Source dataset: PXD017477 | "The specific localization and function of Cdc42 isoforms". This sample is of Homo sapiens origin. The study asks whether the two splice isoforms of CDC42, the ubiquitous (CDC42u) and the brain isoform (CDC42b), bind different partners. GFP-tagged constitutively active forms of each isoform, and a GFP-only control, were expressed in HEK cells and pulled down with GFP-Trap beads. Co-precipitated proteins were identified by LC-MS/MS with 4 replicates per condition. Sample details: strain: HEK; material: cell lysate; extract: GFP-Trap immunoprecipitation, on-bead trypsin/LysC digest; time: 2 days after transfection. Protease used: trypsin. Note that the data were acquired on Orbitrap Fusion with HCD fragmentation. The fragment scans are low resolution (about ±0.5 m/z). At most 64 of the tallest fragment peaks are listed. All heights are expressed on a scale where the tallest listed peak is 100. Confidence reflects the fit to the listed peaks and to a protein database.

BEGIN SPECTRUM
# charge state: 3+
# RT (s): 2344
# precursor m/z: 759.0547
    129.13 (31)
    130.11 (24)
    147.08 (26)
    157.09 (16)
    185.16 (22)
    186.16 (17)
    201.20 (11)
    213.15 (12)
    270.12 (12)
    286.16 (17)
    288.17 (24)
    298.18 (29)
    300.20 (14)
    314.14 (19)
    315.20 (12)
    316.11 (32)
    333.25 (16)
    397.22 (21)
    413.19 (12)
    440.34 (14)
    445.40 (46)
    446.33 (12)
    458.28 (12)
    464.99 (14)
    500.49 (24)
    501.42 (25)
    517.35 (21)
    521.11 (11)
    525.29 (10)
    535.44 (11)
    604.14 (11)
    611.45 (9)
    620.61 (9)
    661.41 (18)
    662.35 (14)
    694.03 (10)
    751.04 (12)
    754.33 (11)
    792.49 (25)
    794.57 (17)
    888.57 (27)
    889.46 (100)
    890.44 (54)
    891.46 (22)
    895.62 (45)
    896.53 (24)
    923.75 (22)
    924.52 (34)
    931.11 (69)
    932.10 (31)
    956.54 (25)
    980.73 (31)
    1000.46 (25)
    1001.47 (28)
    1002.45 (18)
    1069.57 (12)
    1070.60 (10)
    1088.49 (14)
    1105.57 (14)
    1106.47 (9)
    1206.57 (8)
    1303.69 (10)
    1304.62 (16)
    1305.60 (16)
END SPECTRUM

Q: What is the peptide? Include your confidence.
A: GKEKEVDGLLTSEPMGSPVSSK
ID confidence: 0.99

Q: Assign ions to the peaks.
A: 889.46: y9; 890.44: y9+i; 445.40: y9^2; 980.73: y19^2; 129.13: y1-H2O; 298.18: b3-NH3; 1001.47: y10-NH3; 147.08: y1; 956.54: b9; 792.49: y8; 1000.46: y10-H2O; 517.35: y5; 1002.45: y10-NH3+i; 661.41: y7; 1105.57: y11; 1069.57: b10; 535.44: b10^2; 604.14: y12^2 or y6; 694.03: b13^2; 1070.60: b10+i; 1106.47: y11+i; 1206.57: y12